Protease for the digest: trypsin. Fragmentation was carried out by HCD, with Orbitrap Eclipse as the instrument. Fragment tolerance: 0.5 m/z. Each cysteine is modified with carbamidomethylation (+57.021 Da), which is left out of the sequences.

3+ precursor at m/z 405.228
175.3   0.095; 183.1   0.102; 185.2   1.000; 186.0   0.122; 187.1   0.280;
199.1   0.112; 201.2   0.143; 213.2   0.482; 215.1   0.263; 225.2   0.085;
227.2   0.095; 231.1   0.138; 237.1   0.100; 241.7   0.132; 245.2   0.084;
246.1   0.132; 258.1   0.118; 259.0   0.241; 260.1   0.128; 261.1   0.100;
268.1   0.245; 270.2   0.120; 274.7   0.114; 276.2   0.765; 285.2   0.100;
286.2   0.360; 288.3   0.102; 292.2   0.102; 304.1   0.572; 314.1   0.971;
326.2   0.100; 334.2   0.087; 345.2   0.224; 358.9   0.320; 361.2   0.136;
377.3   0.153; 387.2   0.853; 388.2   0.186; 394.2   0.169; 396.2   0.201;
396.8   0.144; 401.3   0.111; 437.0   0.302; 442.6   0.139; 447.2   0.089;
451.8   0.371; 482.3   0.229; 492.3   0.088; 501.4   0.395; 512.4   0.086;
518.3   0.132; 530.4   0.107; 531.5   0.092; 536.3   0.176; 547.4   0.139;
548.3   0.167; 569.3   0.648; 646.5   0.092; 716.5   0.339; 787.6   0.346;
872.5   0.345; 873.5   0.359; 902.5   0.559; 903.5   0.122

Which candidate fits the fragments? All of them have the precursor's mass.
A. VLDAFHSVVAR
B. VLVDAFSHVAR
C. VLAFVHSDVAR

B, namely VLVDAFSHVAR.

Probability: 0.99
Annotated peaks: {"a2": 185.2, "b2": 213.2, "y2": 246.1, "y5++": 285.2, "y3": 345.2, "y6++": 358.9, "y7++": 394.2, "y8++": 451.8, "y4": 482.3, "y9++": 501.4, "y5": 569.3, "y6": 716.5, "y8": 902.5, "y8 iso1": 903.5}